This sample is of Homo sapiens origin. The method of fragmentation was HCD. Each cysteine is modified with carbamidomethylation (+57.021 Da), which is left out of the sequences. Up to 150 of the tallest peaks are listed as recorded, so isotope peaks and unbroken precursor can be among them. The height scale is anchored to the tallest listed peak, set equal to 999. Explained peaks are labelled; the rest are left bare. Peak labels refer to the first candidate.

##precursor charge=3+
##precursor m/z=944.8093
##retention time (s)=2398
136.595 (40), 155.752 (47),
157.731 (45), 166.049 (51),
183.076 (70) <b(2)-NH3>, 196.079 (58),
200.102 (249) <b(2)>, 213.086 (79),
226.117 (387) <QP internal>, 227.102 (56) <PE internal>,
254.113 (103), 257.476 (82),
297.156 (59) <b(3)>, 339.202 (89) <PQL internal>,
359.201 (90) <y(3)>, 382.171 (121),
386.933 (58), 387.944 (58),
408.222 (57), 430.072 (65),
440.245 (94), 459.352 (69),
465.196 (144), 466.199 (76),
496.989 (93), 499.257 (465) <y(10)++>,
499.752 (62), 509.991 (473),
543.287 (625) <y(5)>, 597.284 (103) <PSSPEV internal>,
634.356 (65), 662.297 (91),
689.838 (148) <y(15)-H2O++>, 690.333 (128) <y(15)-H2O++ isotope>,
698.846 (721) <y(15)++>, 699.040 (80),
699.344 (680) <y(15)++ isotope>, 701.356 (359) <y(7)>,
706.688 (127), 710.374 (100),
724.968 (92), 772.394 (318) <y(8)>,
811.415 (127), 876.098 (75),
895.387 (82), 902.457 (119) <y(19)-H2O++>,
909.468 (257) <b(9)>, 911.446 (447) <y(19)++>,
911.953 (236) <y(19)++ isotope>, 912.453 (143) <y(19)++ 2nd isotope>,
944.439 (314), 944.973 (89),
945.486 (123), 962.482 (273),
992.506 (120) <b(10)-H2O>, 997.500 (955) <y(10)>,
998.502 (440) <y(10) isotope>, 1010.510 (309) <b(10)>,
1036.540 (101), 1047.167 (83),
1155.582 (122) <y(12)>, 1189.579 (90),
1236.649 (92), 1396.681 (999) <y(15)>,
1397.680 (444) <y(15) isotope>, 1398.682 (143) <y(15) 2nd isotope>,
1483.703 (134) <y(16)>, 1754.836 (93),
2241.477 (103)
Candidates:
- AQPSSPEVLTPQLSPGSGTPQAGTPSPSR via the M+1 peak - highly likely
PTMs: none; Share of listed intensity explained: 70%; Protein: Reticulon-2 (RTN2, O75298); Observed mass: 2831.406 Da (M+1 peak)